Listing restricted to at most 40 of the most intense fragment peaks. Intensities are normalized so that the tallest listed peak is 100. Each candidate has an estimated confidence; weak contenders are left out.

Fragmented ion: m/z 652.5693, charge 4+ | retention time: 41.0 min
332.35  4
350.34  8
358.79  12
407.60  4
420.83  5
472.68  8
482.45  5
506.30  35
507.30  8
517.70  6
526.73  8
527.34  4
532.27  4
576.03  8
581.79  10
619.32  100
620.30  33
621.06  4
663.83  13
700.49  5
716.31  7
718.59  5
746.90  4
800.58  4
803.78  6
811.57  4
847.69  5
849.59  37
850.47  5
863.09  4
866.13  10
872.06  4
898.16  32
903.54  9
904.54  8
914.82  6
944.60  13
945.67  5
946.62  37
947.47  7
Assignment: RSFDIPPPPM(+15.99)DEKHPYYSSISK
Conf.: 90%
Modified residues: oxidation on M10 | Formula: C118H175N29O36S | Precursor mass error: +0.2 ppm | Cleavages seen: 6 of 21 | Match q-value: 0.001 | Measured neutral mass: 2606.248 Da
Peak identities:
332.35  4 [none]
350.34  8 [none]
358.79  12 [b6²⁺]
407.60  4 [none]
420.83  5 [none]
472.68  8 [none]
482.45  5 [none]
506.30  35 [b4]
507.30  8 [b4 isotope]
517.70  6 [none]
526.73  8 [none]
527.34  4 [none]
532.27  4 [none]
576.03  8 [none]
581.79  10 [b15-H2O³⁺]
619.32  100 [b5]
620.30  33 [b5 isotope]
621.06  4 [none]
663.83  13 [y17³⁺]
700.49  5 [none]
716.31  7 [b6]
718.59  5 [none]
746.90  4 [none]
800.58  4 [none]
803.78  6 [none]
811.57  4 [none]
847.69  5 [none]
849.59  37 [y14²⁺]
850.47  5 [none]
863.09  4 [none]
866.13  10 [none]
872.06  4 [none]
898.16  32 [y15²⁺]
903.54  9 [none]
904.54  8 [none]
914.82  6 [none]
944.60  13 [y8]
945.67  5 [y8 isotope]
946.62  37 [y16²⁺]
947.47  7 [none]

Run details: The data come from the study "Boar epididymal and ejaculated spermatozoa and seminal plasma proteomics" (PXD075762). The origin of the sample is Sus scrofa domesticus. Recorded for this sample: strain: Pietrain; material: epididymal spermatozoa; health: mature fertile; fraction: gel band 18; extract: SDS extraction, SDS-PAGE in-gel tryptic digest. Digestion of the proteins employed trypsin. Acquired on LTQ Orbitrap Velos with CID. Expect fragment mass errors of up to 0.5 m/z.